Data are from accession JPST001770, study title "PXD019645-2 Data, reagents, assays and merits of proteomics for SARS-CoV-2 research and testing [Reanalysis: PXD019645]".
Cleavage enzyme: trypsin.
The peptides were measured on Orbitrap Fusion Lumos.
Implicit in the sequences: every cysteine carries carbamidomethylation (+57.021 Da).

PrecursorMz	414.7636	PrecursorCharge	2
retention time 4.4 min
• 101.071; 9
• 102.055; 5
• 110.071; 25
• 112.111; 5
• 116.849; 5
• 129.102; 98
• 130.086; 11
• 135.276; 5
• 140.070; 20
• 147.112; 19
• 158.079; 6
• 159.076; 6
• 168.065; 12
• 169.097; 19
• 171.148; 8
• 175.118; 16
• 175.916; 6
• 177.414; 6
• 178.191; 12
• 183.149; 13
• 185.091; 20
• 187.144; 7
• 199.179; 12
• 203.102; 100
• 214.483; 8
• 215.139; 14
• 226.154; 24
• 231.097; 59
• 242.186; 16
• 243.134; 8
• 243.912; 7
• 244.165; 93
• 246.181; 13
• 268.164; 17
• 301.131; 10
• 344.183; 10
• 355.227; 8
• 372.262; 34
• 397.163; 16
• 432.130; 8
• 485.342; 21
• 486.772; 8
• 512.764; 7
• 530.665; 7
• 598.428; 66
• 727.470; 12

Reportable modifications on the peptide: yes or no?
No reportable modification.

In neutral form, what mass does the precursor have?
Neutral mass: 827.513 Da; formula: (m/z − 1.00728) × 2.

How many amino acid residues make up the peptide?
Residues: 7.

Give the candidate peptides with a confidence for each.
TELLKPK (very strong)

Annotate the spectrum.
y1 147.112
y2 244.165
y3 372.262
y4 485.342
y5 598.428
y6 727.470
b2 231.097
b3 344.183
y1-H2O 129.102
y1-NH3 130.086
y2-H2O 226.154
a2 203.102
internal EL-CO 215.139
internal LK 242.186
internal EL 243.134
imm(E) 102.055

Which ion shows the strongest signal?
At m/z 203.102: a2, corresponding to the first 2 residues (TE), charge 1+, minus CO.

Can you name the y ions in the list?
y1, y2, y3, y4, y5 and y6.

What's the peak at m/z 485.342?
The signal at m/z 485.342 is annotated y4: the last 4 residues (LKPK), charge 1+.